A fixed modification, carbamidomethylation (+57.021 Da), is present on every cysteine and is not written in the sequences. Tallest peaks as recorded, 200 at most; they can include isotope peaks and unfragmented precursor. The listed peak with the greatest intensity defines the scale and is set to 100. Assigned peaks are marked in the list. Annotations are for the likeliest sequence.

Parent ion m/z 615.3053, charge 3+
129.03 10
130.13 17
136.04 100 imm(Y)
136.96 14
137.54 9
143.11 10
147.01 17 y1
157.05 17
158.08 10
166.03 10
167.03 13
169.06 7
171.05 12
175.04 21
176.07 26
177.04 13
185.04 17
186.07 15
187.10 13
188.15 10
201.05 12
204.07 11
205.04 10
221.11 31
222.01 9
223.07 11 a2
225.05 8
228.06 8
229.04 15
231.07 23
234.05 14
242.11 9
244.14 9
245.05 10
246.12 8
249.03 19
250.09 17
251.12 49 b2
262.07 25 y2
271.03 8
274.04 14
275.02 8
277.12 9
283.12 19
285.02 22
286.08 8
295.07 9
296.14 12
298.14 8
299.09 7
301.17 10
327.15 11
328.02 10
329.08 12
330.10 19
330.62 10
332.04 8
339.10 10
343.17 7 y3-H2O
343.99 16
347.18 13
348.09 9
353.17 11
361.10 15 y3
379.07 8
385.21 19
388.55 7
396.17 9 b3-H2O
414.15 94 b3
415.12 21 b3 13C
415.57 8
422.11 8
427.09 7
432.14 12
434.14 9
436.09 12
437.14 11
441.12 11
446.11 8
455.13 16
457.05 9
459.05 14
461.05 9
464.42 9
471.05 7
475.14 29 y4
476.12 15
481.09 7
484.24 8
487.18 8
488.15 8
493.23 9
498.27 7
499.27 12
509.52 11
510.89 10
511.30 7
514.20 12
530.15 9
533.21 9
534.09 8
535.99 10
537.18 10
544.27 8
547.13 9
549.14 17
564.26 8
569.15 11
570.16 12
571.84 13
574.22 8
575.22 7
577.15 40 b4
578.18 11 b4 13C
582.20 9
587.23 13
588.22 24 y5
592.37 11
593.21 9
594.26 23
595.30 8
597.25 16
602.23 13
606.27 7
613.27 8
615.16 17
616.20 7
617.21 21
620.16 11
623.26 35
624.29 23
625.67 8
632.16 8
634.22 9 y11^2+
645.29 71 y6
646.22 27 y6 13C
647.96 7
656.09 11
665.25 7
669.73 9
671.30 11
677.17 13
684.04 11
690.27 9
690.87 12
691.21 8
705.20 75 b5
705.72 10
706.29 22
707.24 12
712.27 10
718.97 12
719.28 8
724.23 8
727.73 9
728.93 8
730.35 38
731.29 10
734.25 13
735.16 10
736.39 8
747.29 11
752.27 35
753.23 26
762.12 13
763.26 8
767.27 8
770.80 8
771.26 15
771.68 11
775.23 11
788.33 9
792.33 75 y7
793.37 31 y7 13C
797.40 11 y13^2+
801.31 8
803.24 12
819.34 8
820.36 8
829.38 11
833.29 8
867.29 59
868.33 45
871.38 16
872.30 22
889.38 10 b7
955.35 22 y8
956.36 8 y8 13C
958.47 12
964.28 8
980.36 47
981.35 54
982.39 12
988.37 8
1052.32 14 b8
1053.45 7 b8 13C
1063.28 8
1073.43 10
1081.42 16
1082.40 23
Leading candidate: LHYYQPSYFGINVDK (firm, 99%)
Modifications: none
Elemental formula: C88H122N20O24
Calculated mass: 1842.8941 Da
Precursor mass error: -0.0 ppm
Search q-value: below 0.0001
Neutral mass: 1842.894 Da

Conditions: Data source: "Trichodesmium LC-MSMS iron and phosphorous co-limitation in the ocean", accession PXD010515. Source species: Trichodesmium erythraeum IMS101. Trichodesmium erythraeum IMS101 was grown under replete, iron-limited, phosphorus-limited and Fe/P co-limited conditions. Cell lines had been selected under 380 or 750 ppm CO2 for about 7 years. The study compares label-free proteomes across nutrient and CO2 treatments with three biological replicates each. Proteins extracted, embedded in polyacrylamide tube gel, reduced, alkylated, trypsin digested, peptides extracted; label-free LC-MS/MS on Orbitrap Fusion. Experimental condition: strain: IMS101. Peptides were produced with trypsin as the protease. The instrument used was Orbitrap Fusion. MS2 resolution: low (0.5 m/z tolerance).